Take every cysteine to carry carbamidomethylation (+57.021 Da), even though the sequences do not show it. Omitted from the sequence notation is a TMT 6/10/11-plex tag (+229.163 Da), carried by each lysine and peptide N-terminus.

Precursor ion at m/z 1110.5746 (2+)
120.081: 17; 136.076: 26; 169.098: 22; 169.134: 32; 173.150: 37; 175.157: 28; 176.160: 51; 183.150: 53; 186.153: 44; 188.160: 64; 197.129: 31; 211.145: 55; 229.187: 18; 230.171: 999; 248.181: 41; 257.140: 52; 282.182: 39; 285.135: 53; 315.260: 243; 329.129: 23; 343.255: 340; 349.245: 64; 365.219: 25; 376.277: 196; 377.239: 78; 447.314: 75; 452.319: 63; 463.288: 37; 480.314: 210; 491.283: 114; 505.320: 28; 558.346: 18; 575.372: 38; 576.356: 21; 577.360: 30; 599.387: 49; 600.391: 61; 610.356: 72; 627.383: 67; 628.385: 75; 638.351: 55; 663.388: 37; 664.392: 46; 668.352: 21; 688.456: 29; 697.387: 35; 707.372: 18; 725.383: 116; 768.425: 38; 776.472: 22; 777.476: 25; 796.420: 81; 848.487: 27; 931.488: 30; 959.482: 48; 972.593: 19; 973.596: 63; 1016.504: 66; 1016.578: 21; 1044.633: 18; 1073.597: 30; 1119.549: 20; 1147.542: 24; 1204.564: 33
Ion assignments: {"376.277": "y1 +K", "447.314": "y2 +A", "575.372": "y3 +Q", "688.456": "y4 +L", "848.487": "y5 +C", "1016.578": "y7 +PA", "1073.597": "y8 +G", "377.239": "b1 +F", "491.283": "b2 +N", "638.351": "b3 +F", "725.383": "b4 +S", "796.420": "b5 +A", "959.482": "b6 +Y", "1016.504": "b7 +G", "1147.542": "b8 +M", "1204.564": "b9 +G", "558.346": "y3-17", "707.372": "b4-18", "349.245": "a1", "463.288": "a2", "610.356": "a3", "697.387": "a4", "768.425": "a5", "931.488": "a6", "1119.549": "a8", "329.129": "int. PAC", "120.081": "imm. F", "136.076": "imm. Y", "230.171": "cleaved tag"}
Interpretation: FNFSAYGMGPACLQAK [firm]
Chemical formula: C95[13C]8H156N22[15N]2O26S2
Calculated mass: 2219.1273 Da
Precursor mass error: +3.3 ppm
Matched intensity: 54%
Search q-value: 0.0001
From protein: Glycine receptor subunit alpha-1 (Glra1, Q64018)
Protein's organism: Mus musculus

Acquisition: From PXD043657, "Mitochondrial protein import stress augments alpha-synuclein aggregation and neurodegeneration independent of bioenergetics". Source organism: Mus musculus. Experimental condition: material: spinal cord, Triton X-100 insoluble fraction; extract: 0.5% Triton X-100 insoluble fraction. Enzyme used for proteolysis: trypsin. These spectra were measured on Orbitrap Fusion Lumos.